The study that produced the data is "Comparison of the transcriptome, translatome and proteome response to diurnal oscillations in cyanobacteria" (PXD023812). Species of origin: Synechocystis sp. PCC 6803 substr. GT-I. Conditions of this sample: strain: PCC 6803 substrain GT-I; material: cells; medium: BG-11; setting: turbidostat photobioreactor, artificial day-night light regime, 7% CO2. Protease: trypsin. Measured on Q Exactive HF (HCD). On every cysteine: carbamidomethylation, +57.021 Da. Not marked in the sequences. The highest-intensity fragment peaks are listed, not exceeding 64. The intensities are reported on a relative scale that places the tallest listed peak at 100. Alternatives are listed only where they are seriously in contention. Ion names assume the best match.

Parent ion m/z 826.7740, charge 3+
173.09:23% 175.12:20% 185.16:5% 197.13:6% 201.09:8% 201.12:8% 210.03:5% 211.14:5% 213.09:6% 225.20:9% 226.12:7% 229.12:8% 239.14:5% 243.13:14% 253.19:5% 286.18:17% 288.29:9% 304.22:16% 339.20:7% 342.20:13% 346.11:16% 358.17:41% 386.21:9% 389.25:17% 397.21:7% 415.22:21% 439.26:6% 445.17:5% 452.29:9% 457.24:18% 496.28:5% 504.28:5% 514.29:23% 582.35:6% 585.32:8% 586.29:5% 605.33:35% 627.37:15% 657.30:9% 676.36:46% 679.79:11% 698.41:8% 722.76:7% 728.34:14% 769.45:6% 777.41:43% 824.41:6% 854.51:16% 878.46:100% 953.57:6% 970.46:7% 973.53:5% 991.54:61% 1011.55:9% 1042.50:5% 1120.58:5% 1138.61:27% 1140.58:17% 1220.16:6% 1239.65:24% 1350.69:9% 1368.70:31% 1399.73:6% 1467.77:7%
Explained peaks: 175.12 is y1 | 389.25 is y3 | 504.28 is y4 | 605.33 is y5 | 676.36 is y6 | 777.41 is y7 | 878.46 is y8 | 991.54 is y9 | 496.28 is y9++ | 1138.61 is y10 | 1368.70 is y12 | 1467.77 is y13 | 173.09 is b2 | 286.18 is b3 | 415.22 is b4 | 514.29 is b5 | 627.37 is b6 | 698.41 is b7 | 769.45 is b8 | 1011.55 is b10 | 1239.65 is b12 | 973.53 is y9-H2O | 1350.69 is y12-H2O | 397.21 is b4-H2O | 201.12 is int(EV-CO) | 229.12 is int(EV) | 243.13 is int(LE) | 342.20 is int(LEV)
Proposed sequence: TALEVLAANQVETFLTTATDLTR
Estimated confidence: near certain
Modifications: none | Chemical formula: C108H180N28O38 | Calculated monoisotopic mass: 2477.3013 Da | Mass error: -0.5 ppm | Explained intensity: 64% | Order not fixed by the main ion series: T1-A2, N9-Q10, L21-T22